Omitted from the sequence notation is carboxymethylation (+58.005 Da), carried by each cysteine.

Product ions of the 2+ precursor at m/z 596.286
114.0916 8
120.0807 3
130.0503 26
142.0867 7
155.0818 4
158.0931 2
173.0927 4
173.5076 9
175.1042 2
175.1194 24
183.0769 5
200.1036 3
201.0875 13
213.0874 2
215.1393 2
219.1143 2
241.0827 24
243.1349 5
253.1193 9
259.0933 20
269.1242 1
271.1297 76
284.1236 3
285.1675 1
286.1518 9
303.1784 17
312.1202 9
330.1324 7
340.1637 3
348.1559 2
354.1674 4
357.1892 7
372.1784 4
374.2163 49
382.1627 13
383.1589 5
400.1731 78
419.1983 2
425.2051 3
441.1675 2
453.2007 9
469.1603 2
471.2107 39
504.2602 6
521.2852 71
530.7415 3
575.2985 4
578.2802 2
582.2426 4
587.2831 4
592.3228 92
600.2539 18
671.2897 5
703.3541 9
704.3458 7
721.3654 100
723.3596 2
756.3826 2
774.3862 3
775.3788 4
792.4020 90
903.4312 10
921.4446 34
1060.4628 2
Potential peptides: {"(fo)-LEEAEAFAQR": "strong"}
Elemental formula: C51H78N14O19
Explained intensity: 91%
Backbone bonds with an ion: 9 of 9
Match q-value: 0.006
Order taken from the database: none
Ion assignments: {"y(6)": 721.3654, "y(5)": 592.3228, "y(7)": 792.4020, "b(3)": 400.1731, "b(2)": 271.1297, "y(4)": 521.2852, "y(3)": 374.2163, "b(4)": 471.2107, "y(8)": 921.4446, "int. EE-H2O": 241.0827, "y(1)": 175.1194, "int. EE": 259.0933, "b(5)": 600.2539, "y(2)": 303.1784, "b(3)-H2O": 382.1627, "int. EA": 201.0875, "y(8)-H2O": 903.4312, "y(6)-H2O": 703.3541, "b(4)-H2O": 453.2007, "int. EEA-H2O": 312.1202, "b(2)-H2O": 253.1193, "y(2)-NH3": 286.1518, "a(1)": 114.0916, "b(1)": 142.0867, "int. EEA": 330.1324, "y(3)-NH3": 357.1892, "y(4)-NH3": 504.2602, "b(6)": 671.2897, "a(2)": 243.1349, "int. EA-H2O": 183.0769, "a(3)": 372.1784, "b(5)-H2O": 582.2426, "int. EA-CO": 173.0927, "y(7)-NH3": 775.3788, "y(5)-NH3": 575.2985, "p-H2O^2": 587.2831, "y(7)-H2O": 774.3862, "imm F": 120.0807, "int. AQ": 200.1036, "y(1)-NH3": 158.0931, "int. EAF": 348.1559, "int. AF": 219.1143, "y(2)-H2O": 285.1675}

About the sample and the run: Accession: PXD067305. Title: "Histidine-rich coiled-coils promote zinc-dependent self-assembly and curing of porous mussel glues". Sample from Mytilus edulis. Cleaved with trypsin. The experiment used Orbitrap Fusion as its mass spectrometer.